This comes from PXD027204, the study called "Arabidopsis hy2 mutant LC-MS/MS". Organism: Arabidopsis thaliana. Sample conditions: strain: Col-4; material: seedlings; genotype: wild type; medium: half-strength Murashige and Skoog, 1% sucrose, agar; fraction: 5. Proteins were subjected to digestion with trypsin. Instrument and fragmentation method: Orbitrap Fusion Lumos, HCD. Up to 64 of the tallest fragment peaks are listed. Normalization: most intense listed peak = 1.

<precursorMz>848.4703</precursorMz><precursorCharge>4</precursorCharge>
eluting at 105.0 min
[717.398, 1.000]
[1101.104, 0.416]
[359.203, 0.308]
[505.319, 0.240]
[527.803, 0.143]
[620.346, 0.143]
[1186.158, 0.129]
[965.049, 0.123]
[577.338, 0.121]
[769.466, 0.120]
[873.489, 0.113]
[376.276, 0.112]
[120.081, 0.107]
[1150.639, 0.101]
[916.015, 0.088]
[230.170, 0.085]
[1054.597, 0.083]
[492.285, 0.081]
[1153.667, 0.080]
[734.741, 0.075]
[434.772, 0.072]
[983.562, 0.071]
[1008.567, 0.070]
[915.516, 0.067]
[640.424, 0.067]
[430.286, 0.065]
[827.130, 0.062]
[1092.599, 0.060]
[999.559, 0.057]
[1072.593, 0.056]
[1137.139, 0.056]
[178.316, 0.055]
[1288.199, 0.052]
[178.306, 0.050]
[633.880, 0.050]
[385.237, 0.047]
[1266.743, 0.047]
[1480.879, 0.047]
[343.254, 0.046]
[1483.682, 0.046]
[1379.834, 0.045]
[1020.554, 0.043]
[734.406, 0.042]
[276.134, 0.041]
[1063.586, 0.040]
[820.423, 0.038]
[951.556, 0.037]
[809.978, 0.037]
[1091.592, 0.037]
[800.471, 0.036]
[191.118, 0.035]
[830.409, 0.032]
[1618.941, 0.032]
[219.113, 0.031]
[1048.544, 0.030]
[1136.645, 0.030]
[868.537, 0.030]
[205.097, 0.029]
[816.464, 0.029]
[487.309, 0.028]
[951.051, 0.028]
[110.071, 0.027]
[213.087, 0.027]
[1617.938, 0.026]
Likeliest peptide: (tmt)-ISPIEVDAVLLTHPDVSQGVAFGVPDEK(tmt) [0.99]
PTMs: a TMT 6/10/11-plex tag on the N-terminus and a TMT 6/10/11-plex tag on K28
Theoretical neutral mass: 3389.8488 Da
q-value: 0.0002
Neutral mass: 3389.852 Da
Fragment annotation: 717.398 is y4 | 1101.104 is b19^2 | 359.203 is y4^2 | 505.319 is y2 | 620.346 is y3 | 1186.158 is b21^2 | 965.049 is b16^2 | 769.466 is b5 | 873.489 is y6 | 376.276 is y1 | 120.081 is Imm-F | 1150.639 is b20^2 | 916.015 is b15^2 13C | 230.170 is intact tag | 1054.597 is b8 | 1153.667 is b9 | 983.562 is b7 | 1008.567 is b17^2 | 915.516 is b15^2 | 640.424 is b4 | 430.286 is b2 | 1092.599 is b19-NH3^2 | 999.559 is b17-H2O^2 | 1072.593 is b18^2 | 1288.199 is b23^2 | 1266.743 is b10 | 1480.879 is b12 | 343.254 is b1 | 1379.834 is b11 | 1020.554 is y7 | 276.134 is int AFG | 1063.586 is b18-H2O^2 | 1091.592 is y8 | 800.471 is b13-H2O^2 | 191.118 is int AF-CO | 1618.941 is b13 13C | 219.113 is int AF | 868.537 is b6 | 205.097 is int FG | 816.464 is y5 | 487.309 is y2-H2O | 110.071 is Imm-H | 213.087 is int PD | 1617.938 is b13